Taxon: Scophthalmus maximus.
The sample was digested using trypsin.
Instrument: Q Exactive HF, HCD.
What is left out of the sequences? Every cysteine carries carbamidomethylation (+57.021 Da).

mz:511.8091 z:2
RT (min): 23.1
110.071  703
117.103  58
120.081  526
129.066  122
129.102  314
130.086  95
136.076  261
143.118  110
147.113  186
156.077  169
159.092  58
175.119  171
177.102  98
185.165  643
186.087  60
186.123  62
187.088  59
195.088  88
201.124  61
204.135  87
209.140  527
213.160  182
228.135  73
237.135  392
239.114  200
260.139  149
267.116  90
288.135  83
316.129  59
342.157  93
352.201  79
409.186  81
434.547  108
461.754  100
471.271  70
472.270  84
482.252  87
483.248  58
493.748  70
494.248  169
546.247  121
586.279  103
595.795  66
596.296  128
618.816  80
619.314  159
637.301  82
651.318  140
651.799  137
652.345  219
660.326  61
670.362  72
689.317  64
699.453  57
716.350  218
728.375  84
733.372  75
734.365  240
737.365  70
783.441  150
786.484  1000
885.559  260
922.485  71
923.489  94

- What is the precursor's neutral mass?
  That works out to 1021.604 Da: (m/z − 1.00728) × 2.

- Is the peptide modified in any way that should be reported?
  Nope.

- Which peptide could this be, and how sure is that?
  HVSAILNIR 95%

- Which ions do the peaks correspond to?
  110.071  imm(H)
175.119  y1+
209.140  a2+
237.135  b2+
699.453  y6+
786.484  y7+
885.559  y8+

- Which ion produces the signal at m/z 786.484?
  That peak, m/z 786.484, is y7+: the last 7 residues (SAILNIR), charge 1+.